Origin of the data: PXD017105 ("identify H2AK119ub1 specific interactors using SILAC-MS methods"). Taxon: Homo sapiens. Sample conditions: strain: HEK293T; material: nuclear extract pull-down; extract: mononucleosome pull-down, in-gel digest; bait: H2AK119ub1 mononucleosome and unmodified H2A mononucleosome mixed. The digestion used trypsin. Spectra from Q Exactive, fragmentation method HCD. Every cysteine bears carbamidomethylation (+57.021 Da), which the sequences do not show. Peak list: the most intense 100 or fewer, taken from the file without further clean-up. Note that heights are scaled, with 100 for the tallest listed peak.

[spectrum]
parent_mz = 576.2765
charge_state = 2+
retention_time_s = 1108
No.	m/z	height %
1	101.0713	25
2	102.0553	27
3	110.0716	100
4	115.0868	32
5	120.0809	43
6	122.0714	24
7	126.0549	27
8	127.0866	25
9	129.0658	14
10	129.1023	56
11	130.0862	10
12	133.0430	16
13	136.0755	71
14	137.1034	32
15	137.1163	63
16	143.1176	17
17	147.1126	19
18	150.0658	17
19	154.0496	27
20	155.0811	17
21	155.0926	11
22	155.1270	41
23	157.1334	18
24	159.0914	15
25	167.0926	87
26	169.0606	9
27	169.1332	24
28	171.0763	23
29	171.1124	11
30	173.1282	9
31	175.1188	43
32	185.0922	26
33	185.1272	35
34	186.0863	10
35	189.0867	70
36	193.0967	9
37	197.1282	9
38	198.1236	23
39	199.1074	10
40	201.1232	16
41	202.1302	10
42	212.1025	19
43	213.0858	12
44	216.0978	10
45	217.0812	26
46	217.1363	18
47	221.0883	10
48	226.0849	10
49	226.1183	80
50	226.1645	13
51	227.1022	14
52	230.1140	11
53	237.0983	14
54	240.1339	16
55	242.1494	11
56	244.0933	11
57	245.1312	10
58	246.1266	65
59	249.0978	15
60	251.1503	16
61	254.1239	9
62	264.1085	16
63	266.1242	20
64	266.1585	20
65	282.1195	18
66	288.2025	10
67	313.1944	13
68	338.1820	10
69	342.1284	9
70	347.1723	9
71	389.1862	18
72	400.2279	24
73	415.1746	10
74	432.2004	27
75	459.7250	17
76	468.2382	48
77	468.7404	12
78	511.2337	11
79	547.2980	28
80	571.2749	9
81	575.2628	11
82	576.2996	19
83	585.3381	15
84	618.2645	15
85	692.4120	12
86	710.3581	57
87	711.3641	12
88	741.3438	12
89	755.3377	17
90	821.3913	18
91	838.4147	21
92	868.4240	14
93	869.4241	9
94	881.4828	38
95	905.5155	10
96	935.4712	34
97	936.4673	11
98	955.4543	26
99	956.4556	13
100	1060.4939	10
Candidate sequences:
1. SEPQYFSSAK[Label:13C(6)15N(2)] - 99%
Modified residues: a heavy SILAC label on K10 | Chemical formula: C45[13C]6H74N10[15N]2O18 | Precursor mass error: -0.1 ppm | Explained intensity: 30% | Backbone bonds with an ion: 8 of 9 | From protein: Histone-lysine N-methyltransferase 2A (KMT2A, Q03164) | Measured neutral mass: 1150.538 Da
Annotated peaks:
y1 +K[Label:13C(6)15N(2)]: 155.1270
y2 +A: 226.1645
y3 +S: 313.1944
y4 +S: 400.2279
y5 +F: 547.2980
y6 +Y: 710.3581
y7 +Q: 838.4147
y8 +P: 935.4712
y8 2+: 468.2382
b2 +SE: 217.0812
y1-H2O: 137.1163
y6-NH3 2+: 347.1723
y7-NH3: 821.3913
y8-NH3 2+: 459.7250
a2: 189.0867
imm Q: 101.0713
imm E: 102.0553
imm F: 120.0809
imm Y: 136.0755
y8 2+ isotope: 468.7404
y6 isotope: 711.3641
y8 isotope: 936.4673